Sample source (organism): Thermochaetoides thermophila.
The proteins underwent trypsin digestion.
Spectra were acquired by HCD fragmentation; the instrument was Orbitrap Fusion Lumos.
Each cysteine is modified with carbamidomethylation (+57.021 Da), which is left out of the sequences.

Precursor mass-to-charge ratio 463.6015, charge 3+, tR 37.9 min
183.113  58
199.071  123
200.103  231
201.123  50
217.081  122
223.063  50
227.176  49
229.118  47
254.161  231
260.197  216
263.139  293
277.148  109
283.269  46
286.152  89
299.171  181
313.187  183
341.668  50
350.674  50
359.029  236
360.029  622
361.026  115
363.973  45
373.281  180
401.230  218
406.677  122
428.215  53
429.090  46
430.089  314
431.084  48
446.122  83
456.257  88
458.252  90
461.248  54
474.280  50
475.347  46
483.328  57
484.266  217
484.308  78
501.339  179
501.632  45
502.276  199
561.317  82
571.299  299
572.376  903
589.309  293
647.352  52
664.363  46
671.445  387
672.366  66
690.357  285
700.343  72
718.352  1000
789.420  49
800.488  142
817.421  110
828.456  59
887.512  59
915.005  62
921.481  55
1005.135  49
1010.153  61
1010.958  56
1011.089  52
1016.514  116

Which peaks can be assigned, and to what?
int. SE-H2O 199.071 | int. AQ 200.103 | int. EV-CO 201.123 | int. SE 217.081 | int. IL 227.176 | int. EV 229.118 | b2 254.161 | y2 260.197 | b5-H2O++ 286.152 | int. VAQ 299.171 | int. AQI 313.187 | b6-H2O++ 350.674 | y3 373.281 | b3 401.230 | int. EVAQ 428.215 | a4 474.280 | y4-H2O 483.328 | b4-H2O 484.266 | y4-NH3 484.308 | y4 501.339 | b4 502.276 | a5 561.317 | b5-H2O 571.299 | y5 572.376 | b5 589.309 | y6 671.445 | a6 690.357 | b6-H2O 700.343 | b6 718.352 | a7 789.420 | y7 800.488 | b7 817.421 | y8 887.512 | b9 1016.514

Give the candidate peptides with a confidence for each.
RPFTSEVAQILK [almost certain]